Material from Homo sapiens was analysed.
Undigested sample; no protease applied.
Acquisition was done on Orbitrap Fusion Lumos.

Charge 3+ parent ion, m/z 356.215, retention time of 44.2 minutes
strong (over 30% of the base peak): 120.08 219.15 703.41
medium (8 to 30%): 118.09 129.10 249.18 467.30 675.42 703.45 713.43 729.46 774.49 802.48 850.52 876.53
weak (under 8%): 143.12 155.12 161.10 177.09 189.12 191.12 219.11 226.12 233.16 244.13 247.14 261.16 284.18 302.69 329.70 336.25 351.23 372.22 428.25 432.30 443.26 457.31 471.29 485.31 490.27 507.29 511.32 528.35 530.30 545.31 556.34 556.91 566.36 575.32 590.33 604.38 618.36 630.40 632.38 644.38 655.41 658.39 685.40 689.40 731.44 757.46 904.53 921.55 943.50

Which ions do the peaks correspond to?
y(1)	118.09
imm F	120.08
y(2)	189.12
a(2)	219.15
b(2)	247.14
KDK internal	372.22
VKDK internal	471.29
KDKI internal	485.31
b(4)	490.27
b(5)	618.36
a(6)	703.45
b(6)-H2O	713.43
b(6)	731.44
y(7)-H2O	802.48

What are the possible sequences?
FVKDKIFAV
Match probability: 99%

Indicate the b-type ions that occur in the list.
b2, b4, b5 and b6.

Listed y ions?
y1 and y2.

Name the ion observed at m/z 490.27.
The peak at m/z 490.27 is assigned to b(4), which represents the first 4 residues (FVKD), charge 1+.

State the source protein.
Kelch-like protein 7 (KLHL7, Q8IXQ5), residues 478 to 486.